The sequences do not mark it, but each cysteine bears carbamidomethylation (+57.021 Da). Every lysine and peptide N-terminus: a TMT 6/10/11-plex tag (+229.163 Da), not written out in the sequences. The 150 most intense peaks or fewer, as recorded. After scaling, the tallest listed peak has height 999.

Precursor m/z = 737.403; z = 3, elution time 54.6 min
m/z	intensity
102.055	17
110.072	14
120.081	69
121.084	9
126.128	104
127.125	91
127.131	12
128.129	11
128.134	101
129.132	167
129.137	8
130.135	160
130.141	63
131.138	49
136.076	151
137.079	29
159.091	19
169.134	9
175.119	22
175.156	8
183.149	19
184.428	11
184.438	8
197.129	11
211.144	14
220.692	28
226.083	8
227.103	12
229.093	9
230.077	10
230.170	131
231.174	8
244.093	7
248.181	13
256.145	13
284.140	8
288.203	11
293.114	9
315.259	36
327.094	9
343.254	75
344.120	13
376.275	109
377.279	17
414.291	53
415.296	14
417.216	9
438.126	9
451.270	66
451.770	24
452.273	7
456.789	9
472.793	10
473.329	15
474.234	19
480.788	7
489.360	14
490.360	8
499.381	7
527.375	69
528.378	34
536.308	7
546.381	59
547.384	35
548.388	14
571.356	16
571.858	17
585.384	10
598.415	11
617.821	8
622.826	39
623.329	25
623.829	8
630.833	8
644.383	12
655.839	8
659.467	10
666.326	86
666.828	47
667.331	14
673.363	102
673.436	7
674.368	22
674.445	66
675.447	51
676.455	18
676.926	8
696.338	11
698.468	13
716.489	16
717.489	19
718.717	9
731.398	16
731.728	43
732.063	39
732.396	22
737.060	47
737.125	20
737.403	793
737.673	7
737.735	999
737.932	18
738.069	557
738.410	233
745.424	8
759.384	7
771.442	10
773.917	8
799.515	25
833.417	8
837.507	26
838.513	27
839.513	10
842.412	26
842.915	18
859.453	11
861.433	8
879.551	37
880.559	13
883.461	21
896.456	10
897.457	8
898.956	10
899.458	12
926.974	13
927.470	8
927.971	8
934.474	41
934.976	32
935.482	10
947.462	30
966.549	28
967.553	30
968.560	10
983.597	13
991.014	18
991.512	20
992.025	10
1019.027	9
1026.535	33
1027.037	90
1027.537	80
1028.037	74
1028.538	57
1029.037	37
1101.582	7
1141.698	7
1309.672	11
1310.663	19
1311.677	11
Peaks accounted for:
- y1+, 376.275
- y2+, 489.360
- y3+, 546.381
- y4+, 659.467
- y5+, 716.489
- y6+, 879.551
- y9++, 622.826
- y12++, 842.412
- y13++, 898.956
- y14++, 934.474
- b1+, 343.254
- b2+, 414.291
- b3+, 527.375
- b4+, 674.445
- b5+, 837.507
- b6+, 966.549
- a1+, 315.259
- a3+, 499.381
- p-H2O+++, 731.398
- p-NH3+++, 731.728
- p+++, 737.403
- internal EN-H2O, 226.083
- internal NN, 229.093
- internal EN, 244.093
- internal YE, 293.114
- E immonium, 102.055
- F immonium, 120.081
- Y immonium, 136.076
- whole tag, 230.170
- reporter ion, 126.128
- reporter ion, 127.125
- reporter ion, 127.131
- reporter ion, 128.129
- reporter ion, 128.134
- reporter ion, 129.132
- reporter ion, 129.137
- reporter ion, 130.135
- reporter ion, 130.141
- reporter ion, 131.138
- F immonium isotope, 121.084
- Y immonium isotope, 137.079
- whole tag isotope, 231.174
- y1+ isotope, 377.279
- b2+ isotope, 415.296
- y2+ isotope, 490.360
- b3+ isotope, 528.378
- y3+ isotope, 547.384
- y3+ 2nd isotope, 548.388
- y9++ isotope, 623.329
- y9++ 2nd isotope, 623.829
- b4+ isotope, 675.447
- b4+ 2nd isotope, 676.455
- p-NH3+++ isotope, 732.063
- p-NH3+++ 2nd isotope, 732.396
- p+++ isotope, 737.735
- p+++ 2nd isotope, 738.069
- p+++ 3rd isotope, 738.410
- b5+ isotope, 838.513
- b5+ 2nd isotope, 839.513
- y12++ isotope, 842.915
- y6+ isotope, 880.559
- y13++ isotope, 899.458
- y14++ isotope, 934.976
- y14++ 2nd isotope, 935.482
- b6+ isotope, 967.553
- b6+ 2nd isotope, 968.560
Call: IAIFYENNDYGIGLK and a sodium ion in place of a proton (+21.982 Da), position not fixed by the fragments [90%]

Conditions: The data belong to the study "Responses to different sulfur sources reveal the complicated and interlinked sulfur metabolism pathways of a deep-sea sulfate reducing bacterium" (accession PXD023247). The biological material was derived from Oceanidesulfovibrio marinus. Experimental condition: run type: fraction series; strain: CS1; material: cells. For digestion, trypsin was used. Setup: Q Exactive Plus, HCD.